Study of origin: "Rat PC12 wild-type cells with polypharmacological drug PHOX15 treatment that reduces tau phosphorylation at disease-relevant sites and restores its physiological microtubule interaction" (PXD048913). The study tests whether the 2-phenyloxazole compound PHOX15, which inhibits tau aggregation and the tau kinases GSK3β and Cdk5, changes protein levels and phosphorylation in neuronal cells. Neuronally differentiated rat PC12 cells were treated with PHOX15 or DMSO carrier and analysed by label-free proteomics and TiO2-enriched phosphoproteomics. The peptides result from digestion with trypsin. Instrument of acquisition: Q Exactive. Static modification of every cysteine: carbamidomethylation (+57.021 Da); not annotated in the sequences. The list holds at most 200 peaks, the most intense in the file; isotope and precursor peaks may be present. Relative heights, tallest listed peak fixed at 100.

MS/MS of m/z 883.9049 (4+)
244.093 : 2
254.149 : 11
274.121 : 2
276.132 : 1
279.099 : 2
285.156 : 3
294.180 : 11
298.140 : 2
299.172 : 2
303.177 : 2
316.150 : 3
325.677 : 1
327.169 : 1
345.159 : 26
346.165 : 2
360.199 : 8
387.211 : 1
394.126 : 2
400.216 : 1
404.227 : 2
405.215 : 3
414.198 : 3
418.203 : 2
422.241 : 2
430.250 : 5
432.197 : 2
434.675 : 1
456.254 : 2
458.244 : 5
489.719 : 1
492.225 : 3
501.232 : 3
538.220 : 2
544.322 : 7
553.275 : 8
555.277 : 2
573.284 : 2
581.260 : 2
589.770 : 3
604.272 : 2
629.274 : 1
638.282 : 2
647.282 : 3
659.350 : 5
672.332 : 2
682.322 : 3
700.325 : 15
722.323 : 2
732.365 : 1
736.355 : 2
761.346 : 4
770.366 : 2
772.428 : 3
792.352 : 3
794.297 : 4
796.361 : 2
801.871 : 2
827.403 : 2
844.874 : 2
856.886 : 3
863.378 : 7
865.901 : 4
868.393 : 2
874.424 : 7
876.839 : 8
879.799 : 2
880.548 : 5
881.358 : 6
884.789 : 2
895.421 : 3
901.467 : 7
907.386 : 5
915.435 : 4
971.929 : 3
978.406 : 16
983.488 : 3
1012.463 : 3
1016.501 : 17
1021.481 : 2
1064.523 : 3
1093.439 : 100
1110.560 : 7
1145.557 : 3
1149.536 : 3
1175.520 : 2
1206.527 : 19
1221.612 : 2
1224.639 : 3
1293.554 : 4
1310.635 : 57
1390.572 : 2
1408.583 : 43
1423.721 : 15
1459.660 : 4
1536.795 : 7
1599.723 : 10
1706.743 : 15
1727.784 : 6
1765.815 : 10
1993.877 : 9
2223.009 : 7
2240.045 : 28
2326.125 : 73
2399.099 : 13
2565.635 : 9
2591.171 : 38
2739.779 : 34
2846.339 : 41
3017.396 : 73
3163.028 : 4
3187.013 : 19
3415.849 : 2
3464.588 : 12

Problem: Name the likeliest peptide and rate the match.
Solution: DALRDEYDDLSDLNAVQMESVREWEMQFK (0.99)

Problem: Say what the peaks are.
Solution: [(285.156, "internal-NAV"), (294.180, "y(2)"), (298.140, "internal-DLS-H2O"), (299.172, "internal-LNA"), (316.150, "internal-DLS"), (394.126, "internal-YDD"), (404.227, "y(3)-H2O"), (405.215, "y(3)-NH3"), (414.198, "internal-DLNA"), (418.203, "y(9)+++"), (422.241, "y(3)"), (432.197, "b(7)++"), (456.254, "b(4)"), (538.220, "b(9)-H2O++"), (553.275, "y(4)"), (638.282, "b(11)-H2O++"), (647.282, "b(11)++"), (672.332, "a(6)"), (682.322, "y(5)"), (700.325, "b(6)"), (761.346, "b(13)++"), (844.874, "b(15)-H2O++"), (863.378, "b(7)"), (868.393, "y(6)"), (978.406, "b(8)"), (1093.439, "b(9)"), (1206.527, "b(10)"), (1293.554, "b(11)"), (1390.572, "b(12)-H2O"), (1408.583, "b(12)"), (1599.723, "y(12)"), (1706.743, "b(15)"), (1727.784, "y(13)"), (2223.009, "y(18)-NH3"), (2240.045, "y(18)")]
Likely co-fragmented peptide: ACLIFFDEIDAIGGAR (2+), giving y(3) 303.177, b(3) 345.159, y(4) 360.199, b(4) 458.244, y(6) 544.322, y(8) 772.428, y(9) 901.467, y(10) 1016.501, y(12) 1310.635, y(13) 1423.721, y(14) 1536.795